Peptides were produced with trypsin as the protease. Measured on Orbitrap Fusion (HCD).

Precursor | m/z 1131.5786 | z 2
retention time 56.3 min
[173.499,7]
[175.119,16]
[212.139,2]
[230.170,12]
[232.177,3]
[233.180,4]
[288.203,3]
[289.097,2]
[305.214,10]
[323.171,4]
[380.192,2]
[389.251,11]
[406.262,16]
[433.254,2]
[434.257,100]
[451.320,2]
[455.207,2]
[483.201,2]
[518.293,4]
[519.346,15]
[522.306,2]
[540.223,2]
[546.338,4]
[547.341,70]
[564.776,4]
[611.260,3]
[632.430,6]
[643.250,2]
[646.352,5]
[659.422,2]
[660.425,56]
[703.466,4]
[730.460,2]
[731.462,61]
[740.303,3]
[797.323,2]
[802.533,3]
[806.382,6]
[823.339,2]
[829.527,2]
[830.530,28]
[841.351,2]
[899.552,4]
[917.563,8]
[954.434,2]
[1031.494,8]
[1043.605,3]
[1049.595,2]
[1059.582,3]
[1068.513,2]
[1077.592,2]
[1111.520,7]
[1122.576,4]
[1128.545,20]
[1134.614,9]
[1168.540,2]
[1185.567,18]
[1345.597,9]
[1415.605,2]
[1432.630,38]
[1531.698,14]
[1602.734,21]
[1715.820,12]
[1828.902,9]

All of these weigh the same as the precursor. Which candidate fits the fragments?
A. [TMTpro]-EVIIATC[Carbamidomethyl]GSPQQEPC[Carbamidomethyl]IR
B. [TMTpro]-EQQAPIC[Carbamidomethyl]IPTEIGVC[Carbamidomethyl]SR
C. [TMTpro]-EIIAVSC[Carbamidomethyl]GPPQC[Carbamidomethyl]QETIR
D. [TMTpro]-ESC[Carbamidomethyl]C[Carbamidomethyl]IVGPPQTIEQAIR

C, peptide [TMTpro]-EIIAVSC[Carbamidomethyl]GPPQC[Carbamidomethyl]QETIR.

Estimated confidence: firm, 99%
Marked peaks: 175.12: y1 +R | 288.20: y2 +I | 389.25: y3 +T | 518.29: y4 +E | 646.35: y5 +Q | 806.38: y6 +C[Carbamidomethyl] | 1031.49: y8 +PQ | 1128.55: y9 +P | 564.78: y9 2+ | 1185.57: y10 +G | 1345.60: y11 +C[Carbamidomethyl] | 1432.63: y12 +S | 1531.70: y13 +V | 1602.73: y14 +A | 1715.82: y15 +I | 1828.90: y16 +I | 434.26: b1 +[TMTpro]-E | 547.34: b2 +I | 660.43: b3 +I | 731.46: b4 +A | 830.53: b5 +V | 917.56: b6 +S | 1077.59: b7 +C[Carbamidomethyl] | 1134.61: b8 +G | 1111.52: y9-NH3 | 1168.54: y10-NH3 | 1415.61: y12-NH3 | 899.55: b6-H2O | 1059.58: b7-H2O | 406.26: a1 | 519.35: a2 | 632.43: a3 | 703.47: a4 | 802.53: a5 | 1049.60: a7 | 1122.58: precursor-H2O 2+ | 289.10: internal QC[Carbamidomethyl] | 323.17: internal PPQ | 380.19: internal GPPQ | 483.20: internal PPQC[Carbamidomethyl] | 611.26: internal PPQC[Carbamidomethyl]Q | 643.25: internal PQC[Carbamidomethyl]QE | 740.30: internal PPQC[Carbamidomethyl]QE | 305.21: intact tag